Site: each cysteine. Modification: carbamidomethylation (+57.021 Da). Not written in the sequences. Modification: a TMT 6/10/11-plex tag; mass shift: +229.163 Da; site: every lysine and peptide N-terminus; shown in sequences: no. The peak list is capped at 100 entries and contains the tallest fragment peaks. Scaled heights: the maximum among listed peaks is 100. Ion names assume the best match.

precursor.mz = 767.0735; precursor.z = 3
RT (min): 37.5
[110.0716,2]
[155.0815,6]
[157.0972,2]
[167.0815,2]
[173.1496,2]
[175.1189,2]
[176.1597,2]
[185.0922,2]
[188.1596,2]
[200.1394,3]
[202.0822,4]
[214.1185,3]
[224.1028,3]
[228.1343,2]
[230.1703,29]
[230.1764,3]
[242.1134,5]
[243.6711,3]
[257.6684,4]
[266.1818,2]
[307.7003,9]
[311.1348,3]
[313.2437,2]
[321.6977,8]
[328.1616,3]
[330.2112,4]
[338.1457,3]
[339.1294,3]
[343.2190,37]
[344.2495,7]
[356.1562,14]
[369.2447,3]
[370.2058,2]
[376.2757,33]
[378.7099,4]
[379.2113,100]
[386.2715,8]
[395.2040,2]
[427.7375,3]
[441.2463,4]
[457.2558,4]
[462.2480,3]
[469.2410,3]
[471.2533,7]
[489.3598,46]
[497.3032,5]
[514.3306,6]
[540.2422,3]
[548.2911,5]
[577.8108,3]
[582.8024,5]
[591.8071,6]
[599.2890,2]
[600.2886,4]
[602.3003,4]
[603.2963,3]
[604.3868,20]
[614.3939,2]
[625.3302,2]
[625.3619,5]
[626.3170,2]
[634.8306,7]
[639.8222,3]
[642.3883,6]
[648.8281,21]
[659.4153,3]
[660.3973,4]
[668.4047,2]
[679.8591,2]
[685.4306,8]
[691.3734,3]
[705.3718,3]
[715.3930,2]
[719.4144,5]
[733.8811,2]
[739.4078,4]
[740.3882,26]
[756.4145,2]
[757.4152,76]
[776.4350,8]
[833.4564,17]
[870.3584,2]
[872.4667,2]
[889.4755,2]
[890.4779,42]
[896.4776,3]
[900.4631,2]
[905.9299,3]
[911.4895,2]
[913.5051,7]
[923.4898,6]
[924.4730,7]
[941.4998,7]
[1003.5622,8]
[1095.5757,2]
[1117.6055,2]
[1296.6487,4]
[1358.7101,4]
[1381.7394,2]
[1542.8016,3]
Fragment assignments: 379.2113 (b_4 2+); 757.4152 (b_4); 489.3598 (y_2); 890.4779 (y_7); 376.2757 (y_1); 230.1703 (tag ion); 740.3882 (b_4-NH3); 648.8281 (b_10 2+); 604.3868 (y_3); 833.4564 (y_6); 356.1562 (internal-PGSN); 776.4350 (y_5); 386.2715 (b_1); 1003.5622 (y_8); 321.6977 (b_3 2+); 913.5051 (a_6); 924.4730 (b_6-NH3); 941.4998 (b_6); 471.2533 (b_6 2+); 155.0815 (internal-PG); 642.3883 (b_3); 591.8071 (b_9 2+); 923.4898 (b_6-H2O); 514.3306 (b_2); 582.8024 (b_9-H2O 2+); 242.1134 (internal-SPG); 497.3032 (b_2-NH3); 625.3619 (b_3-NH3); 719.4144 (y_4); 548.2911 (b_8 2+); 1296.6487 (b_10); 1358.7101 (y_12); 739.4078 (b_4-H2O); 202.0822 (internal-SN); 257.6684 (b_2 2+); 469.2410 (internal-PGSNL); 462.2480 (b_6-H2O 2+); 200.1394 (internal-NL-CO); 905.9299 (b_16 2+); 1542.8016 (y_14); 705.3718 (b_11 2+); 224.1028 (internal-SPG-H2O); 540.2422 (internal-PSPGSN); 427.7375 (b_5 2+); 639.8222 (b_10-H2O 2+); 733.8811 (b_12 2+); 614.3939 (a_3); 167.0815 (internal-PS-H2O); 872.4667 (y_7-H2O); 1117.6055 (y_9); 370.2058 (b_4-H2O 2+); 157.0972 (internal-PS-CO); 185.0922 (internal-PS); 679.8591 (y_12 2+); 228.1343 (internal-NL); 1095.5757 (b_8)
Proposed peptides:
* RQQDPSPGSNLGGGDDLK 0.99
Mods: only the fixed ones
Molecular formula: C90[13C]8H161N27[15N]2O34
Theoretical neutral mass: 2298.1970 Da
Precursor error: +0.7 ppm
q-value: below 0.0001
Protein: Isoform 2 of Core-binding factor subunit beta (CBFB, Q13951-2)
Protein positions: 168-185
Organism: Homo sapiens
Residues whose order the peaks leave open: P7-G8

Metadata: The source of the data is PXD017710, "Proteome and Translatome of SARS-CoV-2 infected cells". The biological material was derived from Homo sapiens. The sample: run type: fraction series; material: cells; fraction: 2. Peptides were produced with trypsin as the protease. The measurements used Q Exactive HF as the mass spectrometer and HCD for fragmentation.